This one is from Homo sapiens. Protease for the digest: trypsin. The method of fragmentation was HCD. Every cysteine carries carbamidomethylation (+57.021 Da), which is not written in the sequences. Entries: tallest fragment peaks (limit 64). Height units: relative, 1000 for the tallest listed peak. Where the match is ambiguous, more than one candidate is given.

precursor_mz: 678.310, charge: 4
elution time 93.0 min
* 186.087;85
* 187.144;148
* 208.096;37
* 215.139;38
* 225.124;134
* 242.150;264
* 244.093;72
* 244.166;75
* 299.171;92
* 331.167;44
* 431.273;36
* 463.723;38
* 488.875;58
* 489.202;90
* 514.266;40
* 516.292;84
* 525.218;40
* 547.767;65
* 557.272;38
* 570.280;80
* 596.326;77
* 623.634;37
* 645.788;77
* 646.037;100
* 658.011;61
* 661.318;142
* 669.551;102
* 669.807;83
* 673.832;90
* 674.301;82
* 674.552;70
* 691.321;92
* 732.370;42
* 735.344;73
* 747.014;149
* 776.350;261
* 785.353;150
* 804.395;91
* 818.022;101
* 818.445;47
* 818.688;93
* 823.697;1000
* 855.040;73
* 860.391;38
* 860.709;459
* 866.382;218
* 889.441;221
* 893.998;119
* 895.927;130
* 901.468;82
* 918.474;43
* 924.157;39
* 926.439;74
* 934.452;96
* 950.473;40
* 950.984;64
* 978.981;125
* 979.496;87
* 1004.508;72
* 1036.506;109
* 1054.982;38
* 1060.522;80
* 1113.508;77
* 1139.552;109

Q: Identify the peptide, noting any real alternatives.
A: {"LQDDNQELRELCCFLDDDRQK": 0.98}

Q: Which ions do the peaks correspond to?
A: 225.12 -> b2-NH3, 242.15 -> b2, 244.09 -> internal QD, 331.17 -> y5²⁺, 431.27 -> y3, 547.77 -> b9-H2O²⁺, 661.32 -> y5, 747.01 -> y17³⁺, 776.35 -> y6, 785.35 -> y18³⁺, 823.70 -> y19³⁺, 866.38 -> y20³⁺, 889.44 -> y7, 934.45 -> y14²⁺, 1036.51 -> y8

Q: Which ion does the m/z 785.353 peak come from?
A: That's y18³⁺ at m/z 785.353, in other words the last 18 residues (DNQELRELCCFLDDDRQK), charge 3+.